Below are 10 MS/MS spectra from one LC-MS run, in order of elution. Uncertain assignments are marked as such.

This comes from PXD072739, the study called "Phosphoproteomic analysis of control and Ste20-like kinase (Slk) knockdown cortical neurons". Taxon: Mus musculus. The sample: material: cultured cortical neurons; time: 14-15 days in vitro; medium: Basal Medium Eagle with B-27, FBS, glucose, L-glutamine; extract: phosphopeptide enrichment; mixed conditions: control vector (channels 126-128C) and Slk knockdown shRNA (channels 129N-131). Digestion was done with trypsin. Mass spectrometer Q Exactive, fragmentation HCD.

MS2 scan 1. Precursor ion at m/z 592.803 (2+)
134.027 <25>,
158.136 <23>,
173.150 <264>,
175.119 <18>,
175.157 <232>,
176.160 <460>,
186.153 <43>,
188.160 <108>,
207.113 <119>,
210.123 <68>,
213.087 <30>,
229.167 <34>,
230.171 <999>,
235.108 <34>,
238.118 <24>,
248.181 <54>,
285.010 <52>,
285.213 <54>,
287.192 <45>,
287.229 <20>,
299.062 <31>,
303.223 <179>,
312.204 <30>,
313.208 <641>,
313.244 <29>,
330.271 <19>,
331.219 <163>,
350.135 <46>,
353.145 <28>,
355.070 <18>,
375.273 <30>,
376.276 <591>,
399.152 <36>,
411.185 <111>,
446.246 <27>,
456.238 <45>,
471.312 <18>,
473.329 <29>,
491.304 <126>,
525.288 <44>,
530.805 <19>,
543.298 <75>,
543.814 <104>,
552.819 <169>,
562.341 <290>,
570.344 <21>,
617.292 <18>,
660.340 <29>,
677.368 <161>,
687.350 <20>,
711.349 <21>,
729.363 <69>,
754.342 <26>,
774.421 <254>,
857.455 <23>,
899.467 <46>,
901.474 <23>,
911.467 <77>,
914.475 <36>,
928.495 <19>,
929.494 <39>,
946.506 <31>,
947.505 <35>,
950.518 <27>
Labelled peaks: no ion series assigned
Suggested sequence: no confident match

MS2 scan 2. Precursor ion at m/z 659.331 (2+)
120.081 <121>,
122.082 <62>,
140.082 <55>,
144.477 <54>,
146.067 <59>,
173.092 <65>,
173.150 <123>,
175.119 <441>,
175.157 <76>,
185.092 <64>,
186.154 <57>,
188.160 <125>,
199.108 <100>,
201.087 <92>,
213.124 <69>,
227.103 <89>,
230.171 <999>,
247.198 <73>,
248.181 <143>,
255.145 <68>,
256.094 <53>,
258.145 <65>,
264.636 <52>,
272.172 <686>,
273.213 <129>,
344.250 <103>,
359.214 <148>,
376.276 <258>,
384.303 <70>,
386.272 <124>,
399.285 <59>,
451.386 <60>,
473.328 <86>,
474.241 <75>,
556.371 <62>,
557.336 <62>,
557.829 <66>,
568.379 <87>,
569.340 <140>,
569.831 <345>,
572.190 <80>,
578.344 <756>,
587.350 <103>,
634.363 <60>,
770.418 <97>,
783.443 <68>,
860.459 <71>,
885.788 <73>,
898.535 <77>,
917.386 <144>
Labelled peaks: no ion series assigned
Suggested sequence: unassigned

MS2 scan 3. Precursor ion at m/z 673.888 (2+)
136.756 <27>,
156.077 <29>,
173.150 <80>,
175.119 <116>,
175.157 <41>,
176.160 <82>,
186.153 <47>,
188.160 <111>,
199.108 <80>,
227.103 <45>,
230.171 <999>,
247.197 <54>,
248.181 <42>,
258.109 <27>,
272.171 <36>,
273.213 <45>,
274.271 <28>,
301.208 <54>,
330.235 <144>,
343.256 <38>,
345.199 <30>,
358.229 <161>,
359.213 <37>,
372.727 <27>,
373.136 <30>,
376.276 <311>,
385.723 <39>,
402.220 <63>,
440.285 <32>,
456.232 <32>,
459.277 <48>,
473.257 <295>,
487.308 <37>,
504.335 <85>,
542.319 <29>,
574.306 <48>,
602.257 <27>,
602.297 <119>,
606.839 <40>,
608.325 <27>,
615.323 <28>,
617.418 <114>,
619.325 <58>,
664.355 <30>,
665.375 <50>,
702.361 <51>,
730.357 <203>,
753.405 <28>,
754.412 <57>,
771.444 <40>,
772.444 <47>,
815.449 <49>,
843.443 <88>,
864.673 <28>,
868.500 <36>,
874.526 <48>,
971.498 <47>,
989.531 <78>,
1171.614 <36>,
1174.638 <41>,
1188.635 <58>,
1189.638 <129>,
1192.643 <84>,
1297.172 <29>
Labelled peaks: y1+ +K(+229.16) = 376.276, y2+ +Q = 504.335, y3+ +L = 617.418, y5+ +EQ = 874.526, b1+ +(+229.16)-Q = 358.229, b2+ +D = 473.257, b3+ +E = 602.297, b4+ +Q = 730.357, b5+ +L = 843.443, b6+ +Q = 971.498, y2-NH3+ = 487.308, b2-NH3+ = 456.232, a1+ = 330.235, a3+ = 574.306, a4+ = 702.361, a5+ = 815.449, precursor-NH3++ = 665.375, internal-DEQ = 373.136, tag ion = 230.171
Suggested sequence: (+229.16)-QDEQLQK(+229.16), good, 90%
Modifications: a TMT 6/10/11-plex tag on the N-terminus and a TMT 6/10/11-plex tag on K7
Monoisotopic mass: 1345.7607 Da

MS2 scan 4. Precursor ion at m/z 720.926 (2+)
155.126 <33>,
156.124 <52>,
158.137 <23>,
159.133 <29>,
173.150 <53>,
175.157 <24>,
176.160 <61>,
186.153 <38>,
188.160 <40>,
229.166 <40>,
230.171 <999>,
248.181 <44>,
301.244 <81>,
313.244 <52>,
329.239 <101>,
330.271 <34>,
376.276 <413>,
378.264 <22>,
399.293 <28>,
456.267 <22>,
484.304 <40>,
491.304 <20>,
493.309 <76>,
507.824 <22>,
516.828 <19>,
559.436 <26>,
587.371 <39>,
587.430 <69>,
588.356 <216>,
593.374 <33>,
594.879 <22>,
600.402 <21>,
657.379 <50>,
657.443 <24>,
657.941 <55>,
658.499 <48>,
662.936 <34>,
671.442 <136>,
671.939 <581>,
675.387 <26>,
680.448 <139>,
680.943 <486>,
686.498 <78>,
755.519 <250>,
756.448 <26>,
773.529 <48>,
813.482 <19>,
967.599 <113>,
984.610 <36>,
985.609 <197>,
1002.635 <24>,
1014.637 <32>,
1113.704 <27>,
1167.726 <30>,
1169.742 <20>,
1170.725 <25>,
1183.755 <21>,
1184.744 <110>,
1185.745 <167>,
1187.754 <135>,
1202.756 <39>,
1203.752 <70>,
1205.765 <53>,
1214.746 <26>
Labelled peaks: no ion series assigned
Suggested sequence: no confident match

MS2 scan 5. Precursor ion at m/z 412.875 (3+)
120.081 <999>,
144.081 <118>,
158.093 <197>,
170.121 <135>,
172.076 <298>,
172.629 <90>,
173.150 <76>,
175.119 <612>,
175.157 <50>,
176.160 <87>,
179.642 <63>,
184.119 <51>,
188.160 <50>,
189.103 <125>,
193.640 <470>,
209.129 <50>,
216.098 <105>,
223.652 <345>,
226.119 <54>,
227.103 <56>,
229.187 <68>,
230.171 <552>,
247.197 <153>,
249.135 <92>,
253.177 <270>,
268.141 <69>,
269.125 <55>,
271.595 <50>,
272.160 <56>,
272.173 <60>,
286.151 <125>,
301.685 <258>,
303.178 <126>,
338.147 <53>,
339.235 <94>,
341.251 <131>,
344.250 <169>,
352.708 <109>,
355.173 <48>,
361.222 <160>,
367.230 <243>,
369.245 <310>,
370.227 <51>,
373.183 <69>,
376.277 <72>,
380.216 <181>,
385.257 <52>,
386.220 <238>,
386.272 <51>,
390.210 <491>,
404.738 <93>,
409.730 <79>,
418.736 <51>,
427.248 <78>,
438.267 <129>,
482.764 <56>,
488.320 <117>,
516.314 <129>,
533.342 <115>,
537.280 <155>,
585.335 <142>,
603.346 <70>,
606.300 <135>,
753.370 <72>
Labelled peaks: y1+ +R = 175.119, y2+ +Q = 303.178, y3+ +S = 390.210, y4+ +F = 537.280, b1+ +(+229.16)-R = 386.272, b1++ = 193.640, b2+ +F = 533.342, y1-NH3+ = 158.093, y2-NH3+ = 286.151, y3-NH3+ = 373.183, y5-H3PO4+ = 606.300, y6-H3PO4+ = 753.370, b2-NH3+ = 516.314, b3-H3PO4++ = 301.685, b5-H3PO4++ = 418.736, b6-H3PO4++ = 482.764, precursor-H3PO4+++ = 380.216, internal-SQ = 216.098, immonium F = 120.081, tag ion = 230.171
Suggested sequence: (+229.16)-RFS(+79.97)FSQR, firm, 99%
Modifications: a TMT 6/10/11-plex tag on the N-terminus and phosphorylation on S3
Monoisotopic mass: 1235.6015 Da

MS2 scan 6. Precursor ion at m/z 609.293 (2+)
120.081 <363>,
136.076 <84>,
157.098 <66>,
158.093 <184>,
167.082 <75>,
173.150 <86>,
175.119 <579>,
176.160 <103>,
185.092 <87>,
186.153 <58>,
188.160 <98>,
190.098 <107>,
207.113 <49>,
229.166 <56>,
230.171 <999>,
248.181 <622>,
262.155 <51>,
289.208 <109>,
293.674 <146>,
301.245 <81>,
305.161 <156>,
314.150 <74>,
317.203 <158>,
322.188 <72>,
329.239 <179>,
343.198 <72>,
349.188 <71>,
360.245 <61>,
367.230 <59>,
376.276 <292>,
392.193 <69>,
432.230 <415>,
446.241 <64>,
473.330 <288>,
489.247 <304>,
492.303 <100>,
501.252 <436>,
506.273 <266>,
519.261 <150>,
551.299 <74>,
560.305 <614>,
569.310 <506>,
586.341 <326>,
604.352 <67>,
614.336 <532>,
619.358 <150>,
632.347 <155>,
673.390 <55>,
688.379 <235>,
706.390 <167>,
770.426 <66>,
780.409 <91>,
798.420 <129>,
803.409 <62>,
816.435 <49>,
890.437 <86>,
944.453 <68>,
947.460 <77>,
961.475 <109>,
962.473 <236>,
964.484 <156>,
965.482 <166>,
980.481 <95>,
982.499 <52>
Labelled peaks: y1+ +R = 175.119, y2+ +F = 322.188, y4+ +PS = 506.273, y5+ +L = 619.358, b1+ +(+229.16)-S = 317.203, b2+ +D = 432.230, y1-NH3+ = 158.093, y2-NH3+ = 305.161, y3-NH3+ = 392.193, y4-NH3+ = 489.247, y6-H3PO4+ = 688.379, y7-H3PO4+ = 803.409, b3-H3PO4+ = 501.252, b4-H3PO4+ = 614.336, b6-H3PO4+ = 798.420, a1+ = 289.208, precursor-H3PO4++ = 560.305, internal-PS-CO = 157.098, internal-PS-H2O = 167.082, internal-PS = 185.092, immonium F = 120.081, tag ion = 230.171
Suggested sequence: (+229.16)-SDS(+79.97)LPSFR, firm, 98%
Modifications: a TMT 6/10/11-plex tag on the N-terminus and phosphorylation on S3
Monoisotopic mass: 1216.5692 Da

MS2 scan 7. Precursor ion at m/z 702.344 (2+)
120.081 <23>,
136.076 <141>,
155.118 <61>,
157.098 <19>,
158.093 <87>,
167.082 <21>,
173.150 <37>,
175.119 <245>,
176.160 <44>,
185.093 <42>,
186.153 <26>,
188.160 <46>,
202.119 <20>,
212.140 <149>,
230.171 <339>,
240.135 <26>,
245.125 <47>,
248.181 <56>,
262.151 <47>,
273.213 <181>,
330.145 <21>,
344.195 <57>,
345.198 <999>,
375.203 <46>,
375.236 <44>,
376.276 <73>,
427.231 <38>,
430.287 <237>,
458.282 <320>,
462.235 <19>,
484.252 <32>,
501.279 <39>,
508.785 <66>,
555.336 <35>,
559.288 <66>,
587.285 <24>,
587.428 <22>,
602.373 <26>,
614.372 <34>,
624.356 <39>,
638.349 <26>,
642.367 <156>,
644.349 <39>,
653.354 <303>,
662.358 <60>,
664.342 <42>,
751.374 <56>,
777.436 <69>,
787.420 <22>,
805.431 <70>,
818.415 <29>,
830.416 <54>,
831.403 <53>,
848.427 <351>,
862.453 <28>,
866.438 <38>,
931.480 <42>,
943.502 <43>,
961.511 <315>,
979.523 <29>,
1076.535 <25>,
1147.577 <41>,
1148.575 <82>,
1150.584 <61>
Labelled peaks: y1+ +R = 175.119, y2+ +S = 262.151, y3+ +L = 375.236, b1+ +(+229.16)-D = 345.198, b2+ +I = 458.282, b3+ +P = 555.336, b4+ +S = 642.367, b5+ +Y = 805.431, b6+ +G = 862.453, y1-NH3+ = 158.093, y2-NH3+ = 245.125, y5-H3PO4+ = 501.279, y6-H3PO4+ = 664.342, y7-H3PO4+ = 751.374, y8-H3PO4+ = 848.427, y9-H3PO4+ = 961.511, b4-H2O+ = 624.356, b5-H2O+ = 787.420, b7-H3PO4+ = 931.480, a2+ = 430.287, a4+ = 614.372, a5+ = 777.436, precursor-H3PO4++ = 653.354, internal-PS-CO = 157.098, internal-PS-H2O = 167.082, internal-PS = 185.093, immonium Y = 136.076, tag ion = 230.171
Suggested sequence: (+229.16)-DIPSYGS(+79.97)LSR, firm, 99%
Modifications: a TMT 6/10/11-plex tag on the N-terminus and phosphorylation on S7
Monoisotopic mass: 1402.6697 Da

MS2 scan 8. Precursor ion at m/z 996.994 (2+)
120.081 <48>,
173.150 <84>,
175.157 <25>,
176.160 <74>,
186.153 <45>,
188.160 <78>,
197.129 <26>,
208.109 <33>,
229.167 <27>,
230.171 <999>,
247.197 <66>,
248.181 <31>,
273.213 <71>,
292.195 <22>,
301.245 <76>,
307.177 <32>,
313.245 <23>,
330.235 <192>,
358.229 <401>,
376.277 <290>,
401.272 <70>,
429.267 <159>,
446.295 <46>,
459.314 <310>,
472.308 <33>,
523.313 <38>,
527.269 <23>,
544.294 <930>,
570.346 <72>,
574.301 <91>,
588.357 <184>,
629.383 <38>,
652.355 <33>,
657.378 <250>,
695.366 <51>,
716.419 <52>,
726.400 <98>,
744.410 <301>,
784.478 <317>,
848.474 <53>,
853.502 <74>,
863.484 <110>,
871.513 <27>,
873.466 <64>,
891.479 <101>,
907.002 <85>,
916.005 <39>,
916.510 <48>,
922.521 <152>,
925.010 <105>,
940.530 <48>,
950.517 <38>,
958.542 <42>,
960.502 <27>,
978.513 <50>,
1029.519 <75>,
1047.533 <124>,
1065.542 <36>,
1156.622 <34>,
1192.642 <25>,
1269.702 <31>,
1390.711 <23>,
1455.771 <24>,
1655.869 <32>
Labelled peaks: y1+ +K(+229.16) = 376.277, y2+ +M(+15.99) = 523.313, y3+ +E = 652.355, y5+ +PV = 848.474, b1+ +(+229.16)-Q = 358.229, b2+ +A = 429.267, b3+ +D = 544.294, b4+ +L = 657.378, b5+ +S = 744.410, b6+ +F = 891.479, b7+ +S = 978.513, y2-CH4SO+ = 459.314, y3-CH4SO+ = 588.357, y5-CH4SO+ = 784.478, b3-NH3+ = 527.269, b5-H2O+ = 726.400, b6-H2O+ = 873.466, b7-H2O+ = 960.502, b8-H3PO4+ = 1047.533, a1+ = 330.235, a2+ = 401.272, a4+ = 629.383, a5+ = 716.419, a6+ = 863.484, a7+ = 950.517, internal-PV = 197.129, immonium F = 120.081, tag ion = 230.171
Suggested sequence: (+229.16)-QADLSFSS(+79.97)PVEM(+15.99)K(+229.16), firm, 98%
Modifications: a TMT 6/10/11-plex tag on the N-terminus, phosphorylation on S8, oxidation on M12 and a TMT 6/10/11-plex tag on K13
Monoisotopic mass: 1991.9681 Da

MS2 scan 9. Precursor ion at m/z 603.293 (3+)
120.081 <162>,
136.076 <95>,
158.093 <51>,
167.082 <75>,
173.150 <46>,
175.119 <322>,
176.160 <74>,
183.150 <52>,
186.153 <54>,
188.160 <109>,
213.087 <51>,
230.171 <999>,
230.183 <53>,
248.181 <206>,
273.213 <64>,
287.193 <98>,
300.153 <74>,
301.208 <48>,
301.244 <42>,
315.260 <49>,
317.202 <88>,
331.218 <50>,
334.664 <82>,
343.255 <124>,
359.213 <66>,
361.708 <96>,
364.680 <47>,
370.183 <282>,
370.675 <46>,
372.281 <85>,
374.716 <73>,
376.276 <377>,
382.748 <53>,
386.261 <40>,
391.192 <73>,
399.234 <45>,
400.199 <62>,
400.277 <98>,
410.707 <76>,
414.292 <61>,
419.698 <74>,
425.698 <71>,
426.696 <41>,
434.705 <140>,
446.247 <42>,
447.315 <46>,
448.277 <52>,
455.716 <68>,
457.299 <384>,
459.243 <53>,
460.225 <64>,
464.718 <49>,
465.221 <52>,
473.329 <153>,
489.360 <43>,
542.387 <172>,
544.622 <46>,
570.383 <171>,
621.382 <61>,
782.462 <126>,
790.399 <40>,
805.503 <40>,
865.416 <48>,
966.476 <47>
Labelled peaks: no ion series assigned
Suggested sequence: no peptide assigned

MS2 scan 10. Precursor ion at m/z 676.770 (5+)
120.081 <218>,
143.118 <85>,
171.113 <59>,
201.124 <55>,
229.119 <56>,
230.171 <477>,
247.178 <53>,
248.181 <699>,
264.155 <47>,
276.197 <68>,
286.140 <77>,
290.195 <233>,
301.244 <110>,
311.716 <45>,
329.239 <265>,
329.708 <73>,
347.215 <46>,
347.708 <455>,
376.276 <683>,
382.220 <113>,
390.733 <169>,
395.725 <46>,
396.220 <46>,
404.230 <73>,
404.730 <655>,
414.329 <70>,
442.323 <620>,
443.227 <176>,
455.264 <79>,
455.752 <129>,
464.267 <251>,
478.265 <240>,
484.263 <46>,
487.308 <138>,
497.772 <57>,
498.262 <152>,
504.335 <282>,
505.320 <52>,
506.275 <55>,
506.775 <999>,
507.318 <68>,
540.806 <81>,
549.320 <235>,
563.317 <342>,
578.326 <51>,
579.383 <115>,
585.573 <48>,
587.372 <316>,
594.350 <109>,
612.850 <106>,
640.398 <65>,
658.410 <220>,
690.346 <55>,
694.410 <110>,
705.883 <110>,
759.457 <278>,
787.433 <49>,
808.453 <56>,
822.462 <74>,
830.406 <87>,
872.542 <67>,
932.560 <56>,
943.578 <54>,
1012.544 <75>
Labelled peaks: no ion series assigned
Suggested sequence: no reliable match